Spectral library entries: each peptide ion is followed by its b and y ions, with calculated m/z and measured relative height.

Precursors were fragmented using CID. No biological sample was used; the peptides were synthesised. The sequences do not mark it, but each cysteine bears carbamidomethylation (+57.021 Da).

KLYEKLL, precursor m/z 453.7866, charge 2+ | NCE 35
665.387/100 "y_5"
388.239/90 "b_6++"
778.471/85 "y_6"
662.387/61 "b_5"
534.292/41 "b_4"
245.186/27 "y_2"
775.471/27 "b_6"
242.186/20 "b_2"
373.281/20 "y_3"
502.324/15 "y_4"
405.250/12 "b_3"
132.102/5 "y_1"
389.739/5 "y_6++"
331.697/2 "b_5++"

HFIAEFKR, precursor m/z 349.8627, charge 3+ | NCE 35
225.645/100 "y_3++"
598.298/29 "b_5"
455.761/26 "y_7++"
303.214/24 "y_2"
450.282/21 "y_3"
382.227/19 "y_6++"
469.256/18 "b_4"
175.119/15 "y_1"
285.135/15 "b_2"
398.219/13 "b_3"
650.362/11 "y_5"
579.325/7 "y_4"
325.685/5 "y_5++"
290.166/2 "y_4++"
143.071/1 "b_2++"
199.613/1 "b_3++"
373.187/1 "b_6++"

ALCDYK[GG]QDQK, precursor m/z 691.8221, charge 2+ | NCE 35
599.761/100 "y_8++"
1038.485/34 "y_7"
1108.473/34 "b_8"
518.257/29 "y_4"
865.387/25 "b_6"
623.249/21 "b_5"
760.395/20 "y_5"
923.458/20 "y_6"
275.171/17 "y_2"
390.198/16 "y_3"
656.304/14 "y_9++"
993.446/13 "b_7"
345.159/9 "b_3"
618.769/8 "b_9++"
1236.531/8 "b_9"
460.186/7 "b_4"
1198.516/6 "y_8"
462.233/2 "y_6++"

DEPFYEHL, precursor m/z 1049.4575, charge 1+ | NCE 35
805.388/100 "y_6"
918.363/45 "b_7"
934.430/23 "y_7"
561.267/9 "y_4"
781.304/9 "b_6"
398.203/4 "y_3"
652.261/4 "b_5"
708.335/3 "y_5"
489.198/1 "b_4"

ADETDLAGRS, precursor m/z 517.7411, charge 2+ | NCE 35
465.220/100 "b_9++"
319.172/67 "y_3"
390.210/50 "y_4"
716.310/38 "b_7"
503.294/30 "y_5"
618.321/26 "y_6"
645.273/25 "b_6"
719.368/22 "y_7"
424.709/13 "y_8++"
417.162/11 "b_4"
848.411/10 "y_8"
187.071/9 "b_2"
316.114/9 "b_3"
532.189/9 "b_5"
929.432/9 "b_9"
482.223/8 "y_9++"
262.151/5 "y_2"
773.331/4 "b_8"

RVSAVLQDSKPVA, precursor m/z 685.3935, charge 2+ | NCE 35
1084.611/100 "b_10"
869.484/72 "b_8"
286.176/30 "y_3"
501.303/29 "y_5"
956.516/27 "b_9"
626.398/26 "b_6"
754.457/23 "b_7"
513.314/21 "b_5"
640.870/21 "b_12++"
591.336/14 "b_11++"
414.271/6 "y_4"
514.293/5 "y_10++"
616.330/4 "y_6"
313.703/3 "b_6++"
429.240/3 "y_8++"
542.809/3 "b_10++"
857.473/3 "y_8"
377.732/2 "b_7++"
478.762/2 "b_9++"
744.389/2 "y_7"
343.209/1 "b_3"
557.809/1 "y_11++"
607.343/1 "y_12++"

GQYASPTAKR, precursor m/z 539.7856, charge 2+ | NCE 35
447.246/100 "y_8++"
572.352/85 "y_5"
659.383/81 "y_6"
730.421/80 "y_7"
893.484/59 "y_8"
349.151/27 "b_3"
186.087/24 "b_2"
507.220/20 "b_5"
420.188/9 "b_4"
330.195/8 "y_6++"
175.119/5 "y_1"
365.714/4 "y_7++"
475.299/4 "y_4"
511.275/4 "y_9++"
286.679/3 "y_5++"
303.214/3 "y_2"
374.251/3 "y_3"
904.452/3 "b_9"
776.357/2 "b_8"

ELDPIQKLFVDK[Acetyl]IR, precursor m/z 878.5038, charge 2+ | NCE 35
699.927/100 "y_11++"
932.556/26 "y_7"
819.472/25 "y_6"
1060.651/17 "y_8"
458.309/16 "y_3"
1188.710/10 "y_9"
573.336/8 "y_4"
672.404/8 "y_5"
757.440/7 "y_12++"
1298.699/7 "b_11"
813.983/5 "y_13++"
937.535/4 "b_8"
594.859/3 "y_9++"
696.356/3 "b_6"
1398.847/3 "y_11"
1084.604/2 "b_9"
1183.672/2 "b_10"
1581.889/2 "b_13"
651.401/1 "y_10++"
824.451/1 "b_7"
1301.794/1 "y_10"

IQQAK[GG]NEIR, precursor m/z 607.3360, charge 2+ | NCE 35
972.522/100 "y_7"
550.794/89 "y_8++"
844.464/60 "y_6"
531.289/43 "y_4"
773.426/39 "y_5"
242.150/35 "b_2"
1039.553/20 "b_8"
683.383/19 "b_5"
417.246/15 "y_3"
486.765/14 "y_7++"
926.469/13 "b_7"
288.203/11 "y_2"
370.208/11 "b_3"
441.246/11 "b_4"
175.119/7 "y_1"
797.426/6 "b_6"
422.735/5 "y_6++"
387.217/2 "y_5++"
1100.581/2 "y_8"
463.738/1 "b_7++"

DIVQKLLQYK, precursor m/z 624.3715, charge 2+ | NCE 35
510.316/100 "y_8++"
792.498/54 "y_6"
566.858/50 "y_9++"
920.556/47 "y_7"
1019.625/27 "y_8"
229.118/22 "b_2"
438.235/21 "y_3"
328.187/11 "b_3"
456.245/10 "b_4"
460.782/9 "y_7++"
551.319/7 "y_4"
810.508/5 "b_7"
469.787/3 "b_8++"
584.340/3 "b_5"
292.674/2 "b_5++"
310.176/2 "y_2"
396.753/2 "y_6++"
664.403/2 "y_5"
1101.630/2 "b_9"
697.424/1 "b_6"

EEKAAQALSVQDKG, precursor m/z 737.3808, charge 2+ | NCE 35
633.320/100 "y_6"
1016.537/96 "y_10"
841.441/81 "b_8"
817.441/61 "y_8"
928.473/49 "b_9"
945.500/48 "y_9"
728.357/46 "b_7"
1270.627/43 "b_12"
657.320/35 "b_6"
529.262/32 "b_5"
746.404/32 "y_7"
546.288/29 "y_5"
1027.542/28 "b_10"
672.859/22 "y_13++"
447.220/20 "y_4"
1155.600/19 "b_11"
319.161/16 "y_3"
699.865/16 "b_13++"
458.225/12 "b_4"
635.817/6 "b_12++"
373.706/3 "y_7++"
608.338/1 "y_12++"

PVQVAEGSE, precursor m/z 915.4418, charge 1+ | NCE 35
768.389/100 "b_8"
624.335/79 "b_6"
681.357/45 "b_7"
325.187/31 "b_3"
424.255/26 "b_4"
495.293/23 "b_5"
719.321/20 "y_7"
591.262/8 "y_6"
492.194/3 "y_5"

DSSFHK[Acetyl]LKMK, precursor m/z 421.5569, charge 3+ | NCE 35
530.802/100 "y_8++"
487.286/17 "y_7++"
413.752/9 "y_6++"
203.066/8 "b_2"
574.226/7 "b_5"
558.779/5 "b_9++"
345.223/3 "y_5++"
147.113/2 "y_1"
406.248/2 "y_3"
278.153/1 "y_2"
689.438/1 "y_5"

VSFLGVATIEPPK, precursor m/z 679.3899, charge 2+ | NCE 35
341.218/100 "y_3"
1017.562/92 "b_10"
911.520/69 "y_9"
755.430/49 "y_7"
470.261/27 "y_4"
586.340/25 "y_11++"
603.350/21 "b_6"
854.498/17 "y_8"
684.393/15 "y_6"
447.260/13 "b_4"
888.519/13 "b_9"
583.345/11 "y_5"
504.282/9 "b_5"
1024.604/9 "y_10"
334.176/8 "b_3"
244.166/7 "y_2"
1171.672/5 "y_11"
775.435/3 "b_8"
629.856/2 "y_12++"
1114.614/2 "b_11"
512.805/1 "y_10++"
1258.704/1 "y_12"